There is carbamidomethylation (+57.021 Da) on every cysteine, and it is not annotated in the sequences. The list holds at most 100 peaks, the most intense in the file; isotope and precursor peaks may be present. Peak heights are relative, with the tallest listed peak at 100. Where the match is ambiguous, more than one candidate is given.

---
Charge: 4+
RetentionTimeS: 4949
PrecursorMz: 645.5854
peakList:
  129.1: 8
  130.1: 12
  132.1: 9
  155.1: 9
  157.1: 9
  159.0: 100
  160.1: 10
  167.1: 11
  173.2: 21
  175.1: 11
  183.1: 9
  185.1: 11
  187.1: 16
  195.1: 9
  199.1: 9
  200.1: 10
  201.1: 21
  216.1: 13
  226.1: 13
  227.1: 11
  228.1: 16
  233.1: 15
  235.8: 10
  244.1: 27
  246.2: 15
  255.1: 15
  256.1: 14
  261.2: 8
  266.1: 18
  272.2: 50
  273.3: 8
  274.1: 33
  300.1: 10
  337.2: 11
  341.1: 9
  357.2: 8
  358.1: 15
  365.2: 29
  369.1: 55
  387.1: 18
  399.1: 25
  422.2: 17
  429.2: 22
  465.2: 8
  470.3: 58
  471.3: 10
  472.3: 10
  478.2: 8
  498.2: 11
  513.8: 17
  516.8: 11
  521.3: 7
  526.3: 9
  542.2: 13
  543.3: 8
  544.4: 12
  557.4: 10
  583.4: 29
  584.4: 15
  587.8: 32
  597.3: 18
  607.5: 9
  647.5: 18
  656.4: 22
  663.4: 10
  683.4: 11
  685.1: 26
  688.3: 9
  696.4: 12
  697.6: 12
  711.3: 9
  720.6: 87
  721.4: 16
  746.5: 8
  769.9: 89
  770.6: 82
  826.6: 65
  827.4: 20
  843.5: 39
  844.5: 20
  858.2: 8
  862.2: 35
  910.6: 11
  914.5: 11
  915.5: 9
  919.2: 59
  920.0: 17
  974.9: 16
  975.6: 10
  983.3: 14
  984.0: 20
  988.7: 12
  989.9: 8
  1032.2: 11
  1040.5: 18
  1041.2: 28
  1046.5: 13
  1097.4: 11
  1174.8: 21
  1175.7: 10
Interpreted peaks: 159.0 -> imm(W) | 173.2 -> a2 | 175.1 -> y1 | 201.1 -> b2 | 369.1 -> b3-H2O | 387.1 -> b3 | 399.1 -> y3 | 465.2 -> b8++ | 470.3 -> y4 | 471.3 -> y4 M+1 | 521.3 -> b9++ | 583.4 -> y5 | 587.8 -> y10++ | 597.3 -> b5-NH3 or b11-H2O++ | 685.1 -> y12++ | 720.6 -> y13++ | 746.5 -> y6 | 769.9 -> y14++ | 826.6 -> y15++ | 843.5 -> y7 | 844.5 -> y7 M+1 | 862.2 -> y16++ | 914.5 -> y8 | 919.2 -> y17++ | 1040.5 -> y19++ | 1097.4 -> y20++ | 1174.8 -> y10 | 1175.7 -> y10 M+1
Rank 1: LSWINENAIVAGHPYAPYLASHR (confidence 99%)
Precursor error: +1.7 ppm; Matched intensity: 47%; Bonds covered: 17 of 22

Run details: The study's record names Rhizobium sp. Leaf68 and Sphingomonas sp. Leaf257. The digestion used trypsin. Spectra from Orbitrap Fusion, fragmentation method HCD. Fragment tolerance: 0.5 m/z.